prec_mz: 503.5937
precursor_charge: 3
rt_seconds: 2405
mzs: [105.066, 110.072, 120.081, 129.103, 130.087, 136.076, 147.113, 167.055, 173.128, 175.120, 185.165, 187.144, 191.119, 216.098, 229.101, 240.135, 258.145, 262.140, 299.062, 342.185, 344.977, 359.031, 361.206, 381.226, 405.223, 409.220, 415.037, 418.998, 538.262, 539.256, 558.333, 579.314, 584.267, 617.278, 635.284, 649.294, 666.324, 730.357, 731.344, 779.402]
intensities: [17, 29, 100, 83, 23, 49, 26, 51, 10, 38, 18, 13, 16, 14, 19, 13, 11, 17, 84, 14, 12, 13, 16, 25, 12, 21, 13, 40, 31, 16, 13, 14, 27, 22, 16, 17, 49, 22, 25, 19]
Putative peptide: KEMPMIIQEAYR, very high, 99%
Modifications: none
Elemental formula: C66H109N17O19S2
Monoisotopic mass: 1507.7527 Da
Precursor mass error: +4.3 ppm
Explained intensity: 29%
Backbone bonds with an ion: 7 of 11
Precursor neutral mass: 1507.759 Da
Residues the ladder does not order: K1-E2, M3-M5, A10-Y11
Ion assignments: 175.120 (y1) | 409.220 (y3) | 538.262 (y4) | 666.324 (y5) | 779.402 (y6) | 258.145 (b2) | 617.278 (b5) | 730.357 (b6) | 649.294 (y5-NH3) | 240.135 (b2-H2O) | 342.185 (int. PMI) | 136.076 (Y immonium)

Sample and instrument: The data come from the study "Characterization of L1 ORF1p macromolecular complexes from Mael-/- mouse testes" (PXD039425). The sample was obtained from Mus musculus. Sample details: strain: C57BL/6; material: testis extract; genotype: Mael knockout; time: 3 months of age; treatment: anti-ORF1p immunoprecipitation; rnase treatment: none. Enzymatic digestion was performed using trypsin. Recorded with HCD fragmentation (instrument: Q Exactive).